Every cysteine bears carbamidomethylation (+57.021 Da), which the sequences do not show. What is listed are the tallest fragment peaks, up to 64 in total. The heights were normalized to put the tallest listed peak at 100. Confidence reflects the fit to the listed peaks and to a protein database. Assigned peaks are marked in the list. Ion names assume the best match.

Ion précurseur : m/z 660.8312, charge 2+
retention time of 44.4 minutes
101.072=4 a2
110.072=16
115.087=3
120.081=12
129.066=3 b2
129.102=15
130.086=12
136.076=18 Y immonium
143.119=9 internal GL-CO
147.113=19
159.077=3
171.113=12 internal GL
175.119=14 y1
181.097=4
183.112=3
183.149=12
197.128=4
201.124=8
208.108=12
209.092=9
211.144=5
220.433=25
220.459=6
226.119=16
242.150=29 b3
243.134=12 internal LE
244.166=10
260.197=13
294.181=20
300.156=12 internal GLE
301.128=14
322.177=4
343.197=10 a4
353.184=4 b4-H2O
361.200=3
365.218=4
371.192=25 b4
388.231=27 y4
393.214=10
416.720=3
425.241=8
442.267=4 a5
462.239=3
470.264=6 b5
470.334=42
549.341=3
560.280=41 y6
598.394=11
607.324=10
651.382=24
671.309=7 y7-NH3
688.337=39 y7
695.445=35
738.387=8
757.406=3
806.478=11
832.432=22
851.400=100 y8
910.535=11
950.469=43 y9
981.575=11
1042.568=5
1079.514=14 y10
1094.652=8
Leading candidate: AGLEVYQGDAAAR (confidence 99%)
PTMs: none
Elemental formula: C56H89N17O20
Mass error: +0.7 ppm
Share of listed intensity explained: 47%
Cleavages seen: 8 of 12
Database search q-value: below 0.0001
Measured neutral mass: 1319.648 Da

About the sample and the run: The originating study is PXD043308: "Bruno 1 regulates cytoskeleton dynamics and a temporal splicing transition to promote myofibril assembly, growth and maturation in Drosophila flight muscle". The sample was obtained from Drosophila melanogaster. Conditions of this sample: material: flight muscle. Protein digestion was performed with trypsin. MS instrument: Q Exactive HF | fragmentation: HCD.